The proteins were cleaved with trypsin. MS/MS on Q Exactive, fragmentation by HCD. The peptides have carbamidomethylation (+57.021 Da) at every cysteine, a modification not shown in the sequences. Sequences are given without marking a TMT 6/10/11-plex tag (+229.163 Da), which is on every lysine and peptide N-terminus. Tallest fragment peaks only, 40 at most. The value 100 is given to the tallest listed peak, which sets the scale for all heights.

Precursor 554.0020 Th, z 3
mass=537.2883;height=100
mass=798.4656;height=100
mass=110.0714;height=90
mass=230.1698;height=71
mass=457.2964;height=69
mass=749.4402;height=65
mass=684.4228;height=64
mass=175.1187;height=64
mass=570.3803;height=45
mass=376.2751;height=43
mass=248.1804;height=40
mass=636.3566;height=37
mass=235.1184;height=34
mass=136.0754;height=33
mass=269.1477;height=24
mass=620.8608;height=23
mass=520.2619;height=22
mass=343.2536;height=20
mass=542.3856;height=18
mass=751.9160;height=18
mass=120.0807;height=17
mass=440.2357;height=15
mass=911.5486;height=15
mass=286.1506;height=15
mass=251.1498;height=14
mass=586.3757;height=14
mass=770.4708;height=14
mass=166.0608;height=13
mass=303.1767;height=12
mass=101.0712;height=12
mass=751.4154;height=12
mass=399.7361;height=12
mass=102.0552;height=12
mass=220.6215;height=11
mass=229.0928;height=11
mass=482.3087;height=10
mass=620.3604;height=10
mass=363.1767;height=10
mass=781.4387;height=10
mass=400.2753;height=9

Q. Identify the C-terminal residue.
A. R, arginine.

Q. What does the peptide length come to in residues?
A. Peptide length = 13 residues.

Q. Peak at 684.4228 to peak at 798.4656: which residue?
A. Spacing 114.0428 -> asparagine (N), residue mass 114.0429.

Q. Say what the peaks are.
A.
y(1) 175.1187
y(2) 303.1767
y(3) 440.2357
y(3)++ 220.6215
y(4) 537.2883
y(4)++ 269.1477
y(5) 636.3566
y(6) 749.4402
b(1) 343.2536
b(2) 400.2753
b(3) 457.2964
b(4) 570.3803
b(5) 684.4228
b(6) 798.4656
b(7) 911.5486
y(2)-NH3 286.1506
y(4)-NH3 520.2619
b(6)-NH3 781.4387
a(4) 542.3856
a(6) 770.4708
internal NN 229.0928
internal PH 235.1184
internal PHQ 363.1767
imm(Q) 101.0712
imm(H) 110.0714
intact tag 230.1698

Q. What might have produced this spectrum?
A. LGGINNILVPHQR 0.99

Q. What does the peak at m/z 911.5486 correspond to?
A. m/z 911.5486 is labelled b(7), which refers to the first 7 residues (LGGINNI), charge 1+.

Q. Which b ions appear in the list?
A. b1, b2, b3, b4, b5, b6 and b7.